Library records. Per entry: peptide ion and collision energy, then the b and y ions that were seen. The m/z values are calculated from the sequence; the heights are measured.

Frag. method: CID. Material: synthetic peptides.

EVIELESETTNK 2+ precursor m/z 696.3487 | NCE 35
```text
229.12: 7 b2+
261.16: 6 y2+
342.20: 10 b3+
362.20: 18 y3+
404.69: 1 y7++
463.25: 62 y4+
471.24: 15 b4+
525.75: 7 y9++
582.29: 58 y10++
584.33: 24 b5+
592.29: 40 y5+
631.83: 2 y11++
679.33: 93 y6+
713.37: 20 b6+
800.40: 22 b7+
808.37: 100 y7+
921.45: 66 y8+
929.45: 28 b8+
1030.49: 13 b9+
1050.49: 66 y9+
1131.54: 5 b10+
1163.58: 34 y10+
1245.58: 7 b11+
```

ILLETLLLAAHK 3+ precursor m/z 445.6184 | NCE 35
```text
178.11: 1 y3++
227.18: 9 b2+
326.71: 2 y6++
426.25: 4 y4+
433.78: 2 y8++
498.30: 4 y9++
539.33: 2 y5+
554.84: 100 y10++
594.87: 2 b11++
611.38: 23 y11++
652.41: 1 y6+
683.43: 1 b6+
```

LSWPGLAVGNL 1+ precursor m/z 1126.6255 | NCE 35
```text
473.27: 2 y5+
586.36: 3 y6+
654.36: 5 b6+
725.40: 9 b7+
740.43: 100 y8+
824.47: 15 b8+
881.49: 5 b9+
926.51: 39 y9+
995.53: 10 b10+
1013.54: 2 y10+
```

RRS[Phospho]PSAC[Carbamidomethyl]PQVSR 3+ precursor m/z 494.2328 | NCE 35
```text
157.11: 8 b2++
175.12: 6 y1+
240.61: 23 b3++
245.14: 2 y4++
262.15: 5 y2+
289.13: 1 b4++
293.67: 14 y5++
313.21: 3 b2+
332.65: 5 b5++
361.22: 8 y3+
368.17: 8 b6++
373.68: 9 y6++
409.20: 3 y7++
448.18: 56 b7++
452.72: 9 y8++
480.21: 18 b3+
489.28: 3 y4+
501.25: 17 y9++
560.74: 14 b9++
577.26: 3 b4+
584.74: 3 y10++
586.33: 100 y5+
610.27: 6 b10++
653.79: 3 b11++
662.80: 8 y11++
735.33: 2 b6+
746.36: 24 y6+
817.40: 24 y7+
904.43: 7 y8+
1001.48: 11 y9+
```

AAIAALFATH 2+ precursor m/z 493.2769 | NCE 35
```text
156.08: 5 y1+
256.17: 28 b3+
257.12: 18 y2+
327.20: 32 b4+
328.16: 45 y3+
398.24: 58 b5+
422.24: 77 y8++
457.76: 5 y9++
475.23: 100 y4+
511.32: 73 b6+
588.31: 73 y5+
658.39: 35 b7+
659.35: 79 y6+
729.43: 22 b8+
730.39: 79 y7+
830.48: 8 b9+
843.47: 20 y8+
```

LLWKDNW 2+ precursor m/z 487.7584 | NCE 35
```text
205.10: 33 y1+
227.18: 100 b2+
319.14: 29 y2+
385.71: 14 b6++
431.22: 10 y6++
656.38: 38 b5+
770.42: 67 b6+
```

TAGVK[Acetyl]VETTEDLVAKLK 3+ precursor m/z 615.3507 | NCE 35
```text
230.11: 2 b3+
329.18: 2 b4+
459.33: 1 y4+
499.29: 2 b5+
529.77: 2 b10++
558.40: 27 y5+
559.33: 4 y10++
587.29: 5 b11++
598.36: 8 b6+
623.85: 1 y11++
671.48: 1 y6+
673.38: 10 y12++
758.44: 27 y13++
786.51: 1 y7+
792.93: 3 b15++
807.97: 6 y14++
836.48: 100 y15++
872.00: 4 y16++
```

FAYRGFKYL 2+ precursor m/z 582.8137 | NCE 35
```text
219.11: 1 b2+
295.17: 17 y2+
423.26: 2 y3+
435.73: 6 b7++
473.76: 3 y7++
509.28: 17 y8++
517.27: 100 b8++
538.28: 5 b4+
742.37: 7 b6+
783.45: 1 y6+
870.46: 41 b7+
946.51: 3 y7+
```

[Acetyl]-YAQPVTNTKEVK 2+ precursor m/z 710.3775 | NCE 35
```text
246.18: 6 y2+
277.12: 15 b2+
375.22: 2 y3+
405.18: 5 b3+
502.23: 2 b4+
503.32: 2 y4+
508.29: 47 y9++
572.32: 4 y10++
601.30: 1 b5+
604.37: 3 y5+
607.84: 22 y11++
702.35: 3 b6+
718.41: 5 y6+
819.46: 20 y7+
917.44: 2 b8+
918.53: 8 y8+
1015.58: 100 y9+
1143.64: 3 y10+
1174.57: 13 b10+
1273.64: 6 b11+
```

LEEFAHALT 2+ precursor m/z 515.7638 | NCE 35
```text
233.15: 4 y2+
243.13: 35 b2+
304.19: 2 y3+
330.18: 3 y6++
372.18: 9 b3+
394.70: 3 y7++
399.69: 13 b7++
441.25: 16 y4+
456.23: 100 b8++
459.22: 12 y8++
590.28: 6 b5+
659.35: 26 y6+
727.34: 8 b6+
788.39: 79 y7+
798.38: 19 b7+
911.46: 84 b8+
917.44: 7 y8+
```

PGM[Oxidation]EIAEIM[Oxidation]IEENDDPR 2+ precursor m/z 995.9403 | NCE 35
```text
302.12: 3 b3+
387.20: 8 y3+
431.16: 10 b4+
502.23: 3 y4+
544.24: 17 b5+
567.74: 3 y9++
615.28: 12 b6+
616.27: 16 y5+
624.28: 6 y10++
688.80: 3 y11++
724.32: 3 y12++
744.32: 19 b7+
745.31: 25 y6+
780.86: 2 y13++
845.39: 2 y14++
857.41: 28 b8+
874.35: 34 y7+
918.90: 2 y15++
947.41: 16 y16++
987.44: 100 y8+
1004.44: 2 b9+
1117.53: 18 b10+
1134.47: 39 y9+
1246.57: 8 b11+
1247.56: 25 y10+
1375.61: 5 b12+
1376.60: 26 y11+
1447.64: 28 y12+
1489.65: 7 b13+
1560.72: 7 y13+
1604.68: 9 b14+
1719.71: 80 b15+
1816.76: 3 b16+
```

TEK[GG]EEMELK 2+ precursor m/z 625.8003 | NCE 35
```text
231.10: 7 b2+
260.20: 18 y2+
260.64: 5 y4++
389.24: 10 y3+
389.69: 3 y6++
473.24: 31 b3+
496.21: 5 b7++
510.76: 100 y7++
520.28: 19 y4+
552.75: 3 b8++
575.28: 9 y8++
602.28: 25 b4+
649.32: 19 y5+
731.32: 7 b5+
778.37: 48 y6+
862.36: 9 b6+
991.40: 15 b7+
1020.50: 36 y7+
1104.49: 21 b8+
```